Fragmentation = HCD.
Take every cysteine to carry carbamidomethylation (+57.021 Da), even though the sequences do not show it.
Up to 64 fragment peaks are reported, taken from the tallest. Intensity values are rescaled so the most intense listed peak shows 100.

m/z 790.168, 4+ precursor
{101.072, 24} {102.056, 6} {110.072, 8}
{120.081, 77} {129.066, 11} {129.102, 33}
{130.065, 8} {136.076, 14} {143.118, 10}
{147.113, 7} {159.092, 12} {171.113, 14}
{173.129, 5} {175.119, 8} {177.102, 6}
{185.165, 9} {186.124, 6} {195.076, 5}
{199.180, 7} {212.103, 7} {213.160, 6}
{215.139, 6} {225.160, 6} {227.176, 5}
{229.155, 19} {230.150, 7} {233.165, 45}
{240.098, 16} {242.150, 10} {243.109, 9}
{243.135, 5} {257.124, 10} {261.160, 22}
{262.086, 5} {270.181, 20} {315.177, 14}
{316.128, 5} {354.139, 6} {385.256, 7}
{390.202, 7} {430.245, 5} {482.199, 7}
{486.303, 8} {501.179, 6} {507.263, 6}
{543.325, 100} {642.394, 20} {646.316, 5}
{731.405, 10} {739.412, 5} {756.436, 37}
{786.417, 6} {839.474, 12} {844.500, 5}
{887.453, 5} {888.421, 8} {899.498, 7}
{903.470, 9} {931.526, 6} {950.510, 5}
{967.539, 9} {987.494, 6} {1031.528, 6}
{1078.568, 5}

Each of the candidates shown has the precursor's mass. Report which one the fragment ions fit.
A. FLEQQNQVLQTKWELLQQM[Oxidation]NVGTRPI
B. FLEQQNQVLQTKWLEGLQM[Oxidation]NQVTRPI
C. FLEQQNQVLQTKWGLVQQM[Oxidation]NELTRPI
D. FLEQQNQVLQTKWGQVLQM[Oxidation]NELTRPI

A
How many b and y ions match? 13 for A, 8 for B, 8 for C and 8 for D.

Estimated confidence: 99%
Marked peaks:
y2+ 229.155
y3+ 385.256
y4+ 486.303
y5+ 543.325
y6+ 642.394
y7+ 756.436
y8+ 903.470
y9+ 1031.528
b2+ 261.160
b3+ 390.202
b5+ 646.316
b7+ 888.421
b8+ 987.494
y7-NH3+ 739.412
y8-CH4SO+ 839.474
y9-H2O++ 507.263
a2+ 233.165
int(VL-CO) 185.165
int(LL-CO) 199.180
int(VL) 213.160
int(LE-CO) 215.139
int(LL) 227.176
int(TK) 230.150
int(LQ) 242.150
int(QN) 243.109
int(LE) 243.135
int(QQ) 257.124
int(M[Oxidation]N) 262.086
int(GTR) 315.177
int(WE) 316.128
immonium Q 101.072
immonium E 102.056
immonium F 120.081
immonium W 159.092